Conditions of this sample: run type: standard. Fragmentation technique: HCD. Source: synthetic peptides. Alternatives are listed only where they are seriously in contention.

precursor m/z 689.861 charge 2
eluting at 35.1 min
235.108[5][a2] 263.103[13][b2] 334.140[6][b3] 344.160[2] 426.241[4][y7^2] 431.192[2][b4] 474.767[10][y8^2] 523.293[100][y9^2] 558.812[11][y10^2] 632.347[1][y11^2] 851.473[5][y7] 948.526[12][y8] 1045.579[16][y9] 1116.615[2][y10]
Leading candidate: DFAPPPHLLSER
ID confidence: highly likely, 90%
Molecular formula: C63H95N17O18
Share of listed intensity explained: 99%
Bonds covered: 5 of 11
Observed mass: 1377.707 Da
Residues the ladder does not order: P6-R12